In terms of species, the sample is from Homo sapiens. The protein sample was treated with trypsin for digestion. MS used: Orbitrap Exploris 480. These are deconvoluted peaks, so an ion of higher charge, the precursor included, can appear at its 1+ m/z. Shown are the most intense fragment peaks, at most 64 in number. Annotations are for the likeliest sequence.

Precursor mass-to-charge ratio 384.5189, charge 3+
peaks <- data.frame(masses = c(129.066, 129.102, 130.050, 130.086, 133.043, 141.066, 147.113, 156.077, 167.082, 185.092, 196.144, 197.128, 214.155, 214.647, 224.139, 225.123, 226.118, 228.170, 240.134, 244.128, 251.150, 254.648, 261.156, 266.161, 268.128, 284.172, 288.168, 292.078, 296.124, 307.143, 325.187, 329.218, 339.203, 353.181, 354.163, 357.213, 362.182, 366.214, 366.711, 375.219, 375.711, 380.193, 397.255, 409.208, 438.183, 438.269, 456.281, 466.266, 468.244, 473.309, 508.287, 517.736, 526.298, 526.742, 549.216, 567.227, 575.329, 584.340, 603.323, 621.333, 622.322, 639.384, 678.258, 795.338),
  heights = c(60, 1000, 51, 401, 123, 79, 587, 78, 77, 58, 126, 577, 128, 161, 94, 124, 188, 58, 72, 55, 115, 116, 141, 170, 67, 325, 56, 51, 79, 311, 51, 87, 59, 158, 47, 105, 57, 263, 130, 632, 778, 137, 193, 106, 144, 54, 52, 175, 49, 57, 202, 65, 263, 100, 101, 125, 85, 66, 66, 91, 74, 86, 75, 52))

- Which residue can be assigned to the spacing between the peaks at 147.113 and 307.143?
  The gap is 160.030, which matches cysteine (C) with carbamidomethylation, residue mass 160.031.

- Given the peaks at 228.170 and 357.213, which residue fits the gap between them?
  A difference of 129.043 is observed; it matches glutamate (E), residue mass 129.043.

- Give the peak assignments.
  147.113 y1 +K, 307.143 y2 +C[+57.0215], 438.183 y3 +M, 567.227 y4 +E, 795.338 y6 +VE, 526.742 y8++ +KE, 228.170 b2 +VK, 357.213 b3 +E, 456.281 b4 +V, 129.102 y1-H2O, 130.086 y1-NH3, 549.216 y4-H2O, 678.258 y5-H2O, 517.736 y8-H2O++, 339.203 b3-H2O, 438.269 b4-H2O, 329.218 a3, 133.043 imm. C(cam)

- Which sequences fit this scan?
  VKEVEEMC[+57.0215]K
Estimated confidence: almost certain, 99%

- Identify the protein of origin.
  Serine-protein kinase ATM (ATM, Q13315), residues 2152 to 2160.

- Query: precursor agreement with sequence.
  The deviation from the calculated m/z of 384.5194 is -1.2 ppm.

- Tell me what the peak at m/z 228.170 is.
  The identity of the m/z 228.170 peak is b2: the first 2 residues (VK), charge 1+.